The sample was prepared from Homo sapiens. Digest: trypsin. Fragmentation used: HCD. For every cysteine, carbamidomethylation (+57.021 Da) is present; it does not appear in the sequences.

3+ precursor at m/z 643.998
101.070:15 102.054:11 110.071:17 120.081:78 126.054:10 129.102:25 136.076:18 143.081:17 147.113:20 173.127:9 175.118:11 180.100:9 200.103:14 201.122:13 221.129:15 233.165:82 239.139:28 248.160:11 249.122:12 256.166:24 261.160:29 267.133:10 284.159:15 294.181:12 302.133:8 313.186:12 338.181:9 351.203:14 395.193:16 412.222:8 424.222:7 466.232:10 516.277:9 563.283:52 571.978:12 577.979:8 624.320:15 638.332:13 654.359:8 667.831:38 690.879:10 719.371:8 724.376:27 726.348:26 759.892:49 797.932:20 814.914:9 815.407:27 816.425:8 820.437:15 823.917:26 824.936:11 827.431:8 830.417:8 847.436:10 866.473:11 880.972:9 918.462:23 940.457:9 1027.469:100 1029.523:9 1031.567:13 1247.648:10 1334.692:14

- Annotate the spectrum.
  - 147.113: y1 +K
- 248.160: y2 +T
- 719.371: y6
- 847.436: y7 +Q
- 424.222: y7²⁺
- 918.462: y8 +A
- 1031.567: y9 +L
- 516.277: y9²⁺
- 624.320: y11²⁺ +SE
- 667.831: y12²⁺ +S
- 724.376: y13²⁺ +L
- 759.892: y14²⁺ +A
- 823.917: y15²⁺ +Q
- 284.159: b2 +[+42.0106]-QL
- 412.222: b3 +Q
- 129.102: y1-H2O
- 180.100: y3-H2O²⁺
- 814.914: y15-H2O²⁺
- 815.407: y15-NH3²⁺
- 267.133: b2-NH3
- 395.193: b3-NH3
- 466.232: b4-NH3
- 143.081: a1
- 256.166: a2
- 638.332: p-NH3³⁺
- 313.186: int(LQA)
- 101.070: imm(Q)
- 102.054: imm(E)

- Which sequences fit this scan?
  [+42.0106]-QLQALSSELAQARDETK (99%)